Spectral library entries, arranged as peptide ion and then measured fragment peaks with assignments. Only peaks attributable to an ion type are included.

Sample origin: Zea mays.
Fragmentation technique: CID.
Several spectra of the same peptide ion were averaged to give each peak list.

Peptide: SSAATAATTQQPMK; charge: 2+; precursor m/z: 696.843
317.145 32 b4+
375.198 37 y3+
400.176 26 b5-H2O+
418.193 18 b5+
479.238 23 y9-H2O++
503.259 18 y4+
560.253 30 b7+
565.277 32 y11-H2O++
600.804 18 y12-H2O++
631.322 18 y5+
688.349 28 precursor-NH3++
732.357 53 y6+
833.410 100 y7+
890.429 25 b10+
904.442 86 y8+
958.463 53 y9-NH3+
975.485 65 y9+
1076.524 69 y10+
1097.503 19 b12-H2O+
How sure: 0.99

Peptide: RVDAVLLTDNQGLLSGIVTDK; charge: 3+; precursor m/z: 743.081
434.762 29 b8++
462.242 27 y4+
541.301 53 b5+
613.323 31 b11++
613.817 37 b11++ isotope
632.357 40 y6+
641.834 19 b12++
654.378 63 b6+
698.370 16 b13++
719.386 62 y7+
737.396 38 precursor-NH3+++
767.466 100 b7+
798.426 16 b15++
818.421 28 b16-NH3++
832.465 48 y8+
868.505 30 b8+
945.550 16 y9+
1002.570 63 y10+
How sure: 0.99

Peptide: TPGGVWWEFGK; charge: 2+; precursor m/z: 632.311
311.166 9 internal PGGV
313.144 9 b4+
351.196 20 y3+
384.217 9 a5+
412.212 14 b5+
480.238 17 y4+
497.242 8 internal PGGVW
502.201 6 internal WWE
581.779 100 y10++
598.290 11 b6+
623.295 13 precursor-H2O++
666.314 33 y5+
683.315 7 internal PGGVWW
756.370 5 a7+
784.368 11 b7+
852.391 51 y6+
913.411 11 b8+
951.459 11 y7+
1008.480 16 y8+
1065.501 50 y9+
1162.555 7 y10+
How sure: 0.99

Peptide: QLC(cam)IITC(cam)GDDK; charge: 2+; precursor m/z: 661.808
214.151 9 a2+
242.144 6 b2+
262.135 8 y2+
384.162 8 b3-H2O+
385.148 50 b3-NH3+
402.173 15 b3+
434.182 15 y4+
448.105 4 internal C(cam)GDD
497.248 7 b4-H2O+
498.230 19 b4-NH3+
515.256 7 b4+
541.229 9 y9++
594.208 40 y5+
610.329 6 b5-H2O+
611.311 8 b5-NH3+
652.793 91 precursor-H2O++
677.246 6 y6-H2O+
695.255 99 y6+
712.362 7 b6-NH3+
790.332 5 y7-H2O+
808.339 100 y7+
921.421 42 y8+
1043.447 4 b9-H2O+
1081.450 47 y9+
1194.530 7 y10+
How sure: 0.99